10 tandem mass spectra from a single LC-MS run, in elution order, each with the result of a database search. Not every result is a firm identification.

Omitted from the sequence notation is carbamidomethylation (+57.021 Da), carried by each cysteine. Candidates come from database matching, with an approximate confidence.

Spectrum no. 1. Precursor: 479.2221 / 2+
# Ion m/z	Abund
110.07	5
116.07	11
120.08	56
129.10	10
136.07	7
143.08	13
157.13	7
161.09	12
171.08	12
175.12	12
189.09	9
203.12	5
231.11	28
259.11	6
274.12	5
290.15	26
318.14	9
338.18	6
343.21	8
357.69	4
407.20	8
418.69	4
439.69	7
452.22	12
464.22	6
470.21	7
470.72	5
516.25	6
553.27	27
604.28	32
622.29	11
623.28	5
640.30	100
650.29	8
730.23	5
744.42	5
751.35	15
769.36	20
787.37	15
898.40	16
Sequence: ST(-h2o)FSTNYR - very low, 30% / STFS(-h2o)TNYR - very low, 30% / S(-h2o)TFSTNYR - very low, 20% / none of these - very low, 20%
Too few site-determining ions to place the modification firmly.
Identified fragments (best match): F immonium at 120.08 | Y immonium at 136.07 | a2+ at 143.08 | internal ST-CO at 161.09 | b2+ at 171.08 | y1+ at 175.12 | internal ST at 189.09 | internal T(-h2o)F-CO at 203.12 | internal T(-h2o)F at 231.11 | a3+ at 290.15 | b3+ at 318.14 | y2+ at 338.18 | y3+ at 452.22 | y4+ at 553.27 | y5-H2O+ at 622.29 | y5+ at 640.30 | y6-H2O+ at 769.36 | y6+ at 787.37

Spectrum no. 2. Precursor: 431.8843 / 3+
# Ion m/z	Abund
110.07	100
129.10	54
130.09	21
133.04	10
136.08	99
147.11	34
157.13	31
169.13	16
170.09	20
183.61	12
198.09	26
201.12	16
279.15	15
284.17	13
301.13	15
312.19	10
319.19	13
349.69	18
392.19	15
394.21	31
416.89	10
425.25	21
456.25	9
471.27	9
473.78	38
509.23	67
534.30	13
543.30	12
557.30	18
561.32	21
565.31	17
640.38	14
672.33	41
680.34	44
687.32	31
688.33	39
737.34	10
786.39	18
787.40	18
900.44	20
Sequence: QS(-h2o)PVDIDTHTAK - medium, 75% / QSPVD(-h2o)IDTHTAK - very low, 10% / none of these - very low, 15%
Too few site-determining ions to place the modification firmly.
Identified fragments (best match): H immonium at 110.07 | y1-H2O+ at 129.10 | y1-NH3+ at 130.09 | y1+ at 147.11 | a2+ at 170.09 | b2+ at 198.09 | y2-NH3+ at 201.12 | y5++ at 279.15 | y3+ at 319.19 | b4+ at 394.21 | y4+ at 456.25 | b5+ at 509.23 | y5+ at 557.30 | y6+ at 672.33 | b7+ at 737.34 | y8+ at 900.44

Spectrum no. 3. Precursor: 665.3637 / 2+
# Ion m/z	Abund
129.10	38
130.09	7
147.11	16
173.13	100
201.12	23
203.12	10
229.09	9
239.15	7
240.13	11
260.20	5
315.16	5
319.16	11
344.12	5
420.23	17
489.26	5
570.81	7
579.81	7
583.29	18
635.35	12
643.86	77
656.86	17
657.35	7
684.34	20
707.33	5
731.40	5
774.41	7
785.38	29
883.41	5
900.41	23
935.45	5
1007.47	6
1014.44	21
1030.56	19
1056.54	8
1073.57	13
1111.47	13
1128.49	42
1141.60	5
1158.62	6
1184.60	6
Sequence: not identified

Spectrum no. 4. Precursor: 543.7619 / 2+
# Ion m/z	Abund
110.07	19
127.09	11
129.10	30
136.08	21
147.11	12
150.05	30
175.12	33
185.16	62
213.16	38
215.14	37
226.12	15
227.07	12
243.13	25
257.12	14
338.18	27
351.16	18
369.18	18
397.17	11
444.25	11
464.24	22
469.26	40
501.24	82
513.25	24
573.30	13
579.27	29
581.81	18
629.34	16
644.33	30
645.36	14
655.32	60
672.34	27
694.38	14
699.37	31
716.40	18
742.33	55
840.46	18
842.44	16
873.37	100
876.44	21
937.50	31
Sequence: EDGLK(carb)YYR - fairly high, 90%
Calculated monoisotopic mass: 1085.5142 Da
Identified fragments: Y immonium at 136.08 | y1+ at 175.12 | b2-H2O+ at 227.07 | y2+ at 338.18 | b4-H2O+ at 397.17 | y3+ at 501.24 | y4-NH3+ at 655.32 | y4+ at 672.34 | y6+ at 842.44

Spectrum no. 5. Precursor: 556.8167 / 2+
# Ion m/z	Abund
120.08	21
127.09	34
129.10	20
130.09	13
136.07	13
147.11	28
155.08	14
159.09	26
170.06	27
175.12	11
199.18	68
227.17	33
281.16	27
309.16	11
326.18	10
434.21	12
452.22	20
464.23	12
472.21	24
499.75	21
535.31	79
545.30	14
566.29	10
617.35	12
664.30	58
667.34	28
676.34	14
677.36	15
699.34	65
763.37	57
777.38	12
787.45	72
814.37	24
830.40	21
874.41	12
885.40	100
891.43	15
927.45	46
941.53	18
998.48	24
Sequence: GPK(carb)GLEELVK - low, 40% / none of these - low, 60%
Identified fragments: a2+ at 127.09 | y1-H2O+ at 129.10 | y1-NH3+ at 130.09 | y1+ at 147.11 | b2+ at 155.08 | b3-NH3+ at 309.16 | b3+ at 326.18 | y5+ at 617.35 | y7+ at 787.45 | y8-NH3+ at 941.53

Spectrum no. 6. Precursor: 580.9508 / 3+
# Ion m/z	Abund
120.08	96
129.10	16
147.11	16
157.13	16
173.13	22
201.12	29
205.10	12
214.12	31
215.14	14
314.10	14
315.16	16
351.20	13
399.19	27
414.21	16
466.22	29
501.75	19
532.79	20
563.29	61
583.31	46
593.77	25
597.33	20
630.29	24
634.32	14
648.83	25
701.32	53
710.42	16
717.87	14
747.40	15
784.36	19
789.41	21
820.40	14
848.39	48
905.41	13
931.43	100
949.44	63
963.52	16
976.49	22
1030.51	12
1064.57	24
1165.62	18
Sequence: ESDIMTTN(-nh3)GVIHVVDK - low, 40% / none of these - low, 60%
Identified fragments: y1-H2O+ at 129.10 | y1+ at 147.11 | b3-H2O+ at 314.10 | y10++ at 532.79 | y11++ at 583.31 | y5+ at 597.33 | y12++ at 648.83 | y6+ at 710.42 | y9+ at 963.52 | y10+ at 1064.57 | y11+ at 1165.62

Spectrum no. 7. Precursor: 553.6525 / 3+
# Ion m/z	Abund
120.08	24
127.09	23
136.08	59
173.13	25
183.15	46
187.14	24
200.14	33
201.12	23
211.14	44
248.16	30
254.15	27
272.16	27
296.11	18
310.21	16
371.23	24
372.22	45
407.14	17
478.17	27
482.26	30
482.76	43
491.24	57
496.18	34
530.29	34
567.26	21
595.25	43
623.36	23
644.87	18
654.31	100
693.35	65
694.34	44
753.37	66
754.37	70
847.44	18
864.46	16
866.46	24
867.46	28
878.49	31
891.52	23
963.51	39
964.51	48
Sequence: VTAVPTLLK(carb)YGTPQK - fairly high, 90%
Calculated monoisotopic mass: 1657.9403 Da
Identified fragments: Y immonium at 136.08 | a2+ at 173.13 | b2+ at 201.12 | b3-H2O+ at 254.15 | b3+ at 272.16 | b4+ at 371.23 | y3+ at 372.22 | y5+ at 530.29 | y11++ at 644.87 | y6+ at 693.35 | y7-NH3+ at 847.44 | y7+ at 864.46

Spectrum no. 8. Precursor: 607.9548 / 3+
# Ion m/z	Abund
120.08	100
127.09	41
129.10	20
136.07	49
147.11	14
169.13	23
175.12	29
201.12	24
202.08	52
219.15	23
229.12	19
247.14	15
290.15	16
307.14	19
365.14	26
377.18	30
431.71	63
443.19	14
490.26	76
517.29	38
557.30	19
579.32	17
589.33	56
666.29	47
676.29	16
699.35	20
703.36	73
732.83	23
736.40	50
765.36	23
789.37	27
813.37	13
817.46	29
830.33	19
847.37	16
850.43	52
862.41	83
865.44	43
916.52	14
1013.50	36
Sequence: YK(carb)YGYEIPVDMLCK - very low, 35% / none of these - medium, 65%
Identified fragments: y1-H2O+ at 129.10 | Y immonium at 136.07 | y1+ at 147.11 | y2+ at 307.14 | y7++ at 431.71 | internal PVDM at 443.19 | y5+ at 666.29 | y6+ at 765.36 | b6-NH3+ at 830.33 | y7+ at 862.41

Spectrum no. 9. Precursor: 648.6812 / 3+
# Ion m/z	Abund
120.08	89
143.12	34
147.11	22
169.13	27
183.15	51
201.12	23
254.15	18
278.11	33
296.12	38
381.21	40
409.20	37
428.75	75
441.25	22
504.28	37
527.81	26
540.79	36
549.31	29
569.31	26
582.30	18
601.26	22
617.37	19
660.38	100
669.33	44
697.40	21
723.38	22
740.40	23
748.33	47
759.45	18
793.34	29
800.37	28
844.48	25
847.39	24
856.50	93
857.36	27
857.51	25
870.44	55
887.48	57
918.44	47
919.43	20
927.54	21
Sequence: GLPCTELFVAPVGVASK(carb)R - low, 40% / none of these - low, 60%
Identified fragments: F immonium at 120.08 | a2+ at 143.12 | internal PVG at 254.15 | y8++ at 428.75 | y4+ at 504.28 | y6+ at 660.38 | y7+ at 759.45 | y8+ at 856.50 | y16++ at 887.48 | b8+ at 918.44 | y9+ at 927.54

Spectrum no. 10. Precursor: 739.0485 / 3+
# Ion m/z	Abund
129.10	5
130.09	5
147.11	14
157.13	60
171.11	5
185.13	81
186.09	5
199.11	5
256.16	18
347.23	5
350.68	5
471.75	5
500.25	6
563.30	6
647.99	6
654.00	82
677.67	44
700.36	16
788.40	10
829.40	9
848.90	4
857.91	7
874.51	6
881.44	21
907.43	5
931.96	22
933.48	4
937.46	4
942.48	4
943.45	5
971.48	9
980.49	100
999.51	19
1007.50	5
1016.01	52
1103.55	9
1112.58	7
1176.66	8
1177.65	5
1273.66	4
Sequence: ALAPTWEQLALGLEHSETVK + a sodium ion in place of a proton (+21.982 Da) (site open) - fairly high, 90%
Identified fragments: y1-H2O+ at 129.10 | y1-NH3+ at 130.09 | y1+ at 147.11 | a2+ at 157.13 | internal LG at 171.11 | b2+ at 185.13 | internal PT at 199.11 | b3+ at 256.16 | y3+ at 347.23 | y6++ at 350.68 | y8++ at 471.75 | y9++ at 500.25 | y5+ at 563.30 | y17+++ at 654.00 | y18+++ at 677.67 | y6+ at 700.36 | y14++ at 788.40 | y7+ at 829.40 | y15++ at 881.44 | y16++ at 931.96 | y8+ at 942.48 | y17-H2O++ at 971.48 | y17++ at 980.49 | y9+ at 999.51 | y18-NH3++ at 1007.50 | y18++ at 1016.01 | b10+ at 1103.55 | y10+ at 1112.58 | b12+ at 1273.66

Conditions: This sample is of Homo sapiens origin. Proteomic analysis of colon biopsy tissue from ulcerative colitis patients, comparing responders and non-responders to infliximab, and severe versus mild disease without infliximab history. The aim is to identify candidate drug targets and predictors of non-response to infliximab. Sample details: material: colon biopsy tissue; clinical group: severe ulcerative colitis; treatment: none (no infliximab history). Enzymatic digestion was performed using trypsin. Fragmentation: HCD; instrument: Orbitrap Exploris 480.